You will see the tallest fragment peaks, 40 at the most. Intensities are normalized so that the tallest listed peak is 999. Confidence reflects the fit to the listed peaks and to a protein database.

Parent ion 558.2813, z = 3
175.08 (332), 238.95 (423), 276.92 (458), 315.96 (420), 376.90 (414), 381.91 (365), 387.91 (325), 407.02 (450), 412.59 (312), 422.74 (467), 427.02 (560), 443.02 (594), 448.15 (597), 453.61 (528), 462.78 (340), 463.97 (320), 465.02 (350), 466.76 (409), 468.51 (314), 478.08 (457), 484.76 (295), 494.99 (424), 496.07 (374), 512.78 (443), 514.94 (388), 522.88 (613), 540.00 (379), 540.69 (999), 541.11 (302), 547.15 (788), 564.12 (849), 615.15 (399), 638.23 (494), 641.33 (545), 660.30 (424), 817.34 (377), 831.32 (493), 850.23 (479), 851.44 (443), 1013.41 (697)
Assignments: 175.08 = y_1, 412.59 = y_7²⁺, 448.15 = y_4, 547.15 = y_5, 660.30 = y_6, 1013.41 = b_9
Candidate peptides:
#1 RGDVTSSFYIVTDGR	very likely, 90%
Modified residues: none; Calculated mass: 1671.8216 Da; Precursor mass error: +0.3 ppm; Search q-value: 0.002; Taxon: Cupriavidus necator; Observed mass: 1671.822 Da

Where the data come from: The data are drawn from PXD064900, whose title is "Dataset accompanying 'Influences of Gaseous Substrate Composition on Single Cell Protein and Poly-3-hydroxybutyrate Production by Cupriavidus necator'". Derived from Cupriavidus necator H16. The sample: strain: H16 (ATCC 17699); material: cell pellet; medium: defined minimal medium DSM 55 modified. The enzyme used for digestion was trypsin. Instrument: Orbitrap Fusion Lumos. Fragments were measured at unit resolution, so match them within 0.5 m/z.